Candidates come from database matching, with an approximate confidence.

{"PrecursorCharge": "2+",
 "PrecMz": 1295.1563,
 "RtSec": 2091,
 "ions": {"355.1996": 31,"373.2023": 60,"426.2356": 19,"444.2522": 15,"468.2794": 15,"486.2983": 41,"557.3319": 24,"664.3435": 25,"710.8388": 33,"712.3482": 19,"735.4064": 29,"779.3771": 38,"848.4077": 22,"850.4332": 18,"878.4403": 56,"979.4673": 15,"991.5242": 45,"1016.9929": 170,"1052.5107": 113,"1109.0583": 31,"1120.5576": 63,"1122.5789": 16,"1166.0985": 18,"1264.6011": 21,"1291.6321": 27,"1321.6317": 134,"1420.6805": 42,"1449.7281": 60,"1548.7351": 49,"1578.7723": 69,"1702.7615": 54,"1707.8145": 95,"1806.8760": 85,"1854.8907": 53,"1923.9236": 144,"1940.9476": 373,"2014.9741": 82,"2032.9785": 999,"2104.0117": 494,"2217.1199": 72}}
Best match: ASTLIAPEVEEKGGEVEDFEQLAK
Match confidence: 0.99
Mods: none | Calculated mass: 2588.2857 Da | Bond coverage: 11 of 23 | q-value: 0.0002 | Precursor neutral mass: 2588.298 Da | Residues whose order the peaks leave open: A1-L4, P7-E8, G14-E17, F19-K24
Annotated peaks: {"355.1996": "b4-H2O+", "468.2794": "b5-H2O+", "486.2983": "b5+", "557.3319": "b6+", "735.4064": "y6+", "850.4332": "y7+", "1016.9929": "y18++", "1052.5107": "y19++", "1109.0583": "y20++", "1122.5789": "b11-H2O+", "1264.6011": "y11+", "1321.6317": "y12+", "1449.7281": "y13+", "1578.7723": "y14+", "1707.8145": "y15+", "1806.8760": "y16+", "1854.8907": "b18+", "2014.9741": "y18-H2O+", "2032.9785": "y18+", "2104.0117": "y19+"}

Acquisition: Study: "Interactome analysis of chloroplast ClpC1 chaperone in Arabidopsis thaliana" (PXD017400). Biological source: Arabidopsis thaliana. The sample: material: rosette leaf, StrepTactin affinity eluate. Proteins were digested with trypsin. Instrument of acquisition: Q Exactive.